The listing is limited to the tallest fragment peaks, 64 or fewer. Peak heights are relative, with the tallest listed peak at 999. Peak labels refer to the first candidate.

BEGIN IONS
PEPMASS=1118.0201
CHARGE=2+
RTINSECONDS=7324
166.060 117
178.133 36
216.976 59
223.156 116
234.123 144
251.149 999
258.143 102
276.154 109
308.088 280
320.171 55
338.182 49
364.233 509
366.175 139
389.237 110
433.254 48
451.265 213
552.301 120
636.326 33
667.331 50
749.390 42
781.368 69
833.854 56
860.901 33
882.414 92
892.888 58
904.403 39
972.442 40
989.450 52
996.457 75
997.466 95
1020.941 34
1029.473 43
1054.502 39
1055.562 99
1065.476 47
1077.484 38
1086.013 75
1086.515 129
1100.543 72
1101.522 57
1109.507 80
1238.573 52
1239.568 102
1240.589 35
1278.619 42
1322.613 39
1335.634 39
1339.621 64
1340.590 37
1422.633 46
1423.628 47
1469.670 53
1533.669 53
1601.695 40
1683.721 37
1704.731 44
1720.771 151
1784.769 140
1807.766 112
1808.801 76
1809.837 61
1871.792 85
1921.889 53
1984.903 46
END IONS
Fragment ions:
  276.154 y2 +EK
  389.237 y3 +L
  552.301 y4 +Y
  667.331 y5 +D
  781.368 y6 +N
  882.414 y7 +T
  996.457 y8 +N
  1238.573 y10 +NQ
  1339.621 y11 +T
  1784.769 y15
  892.888 y15^2+
  1871.792 y16 +S
  1984.903 y17 +I
  251.149 b2 +LH
  364.233 b3 +I
  451.265 b4 +S
  749.390 b7 +PSN
  997.466 b9 +M(+15.99)T
  1239.568 b11 +NQ
  1683.721 b15
  258.143 y2-18
  1720.771 y15-64
  433.254 b4-18
  833.854 b15-17^2+
  223.156 a2
  1086.013 precursor-64^2+
  1109.507 precursor-17^2+
  320.171 int HIS-18
  338.182 int HIS
  1086.515 precursor-64^2+ M+1
Proposed peptide: LHISPSNM(+15.99)TNQNTNDYLEK [99%]
Mods: oxidation on M8 | Molecular formula: C93H147N27O35S | Theoretical neutral mass: 2234.0274 Da | Precursor mass error: -0.8 ppm | Intensity explained: 64% | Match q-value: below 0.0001 | Protein: Histone deacetylase 1 (hdac1, A0A2R8QIW0) | Order taken from the database: L1-H2, P5-N7, N10-Q11, E18-K19

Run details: The material is from Danio rerio. Experimental condition: material: whole brain homogenate. The proteins were cleaved with trypsin. Tandem mass spectra were obtained on Q Exactive.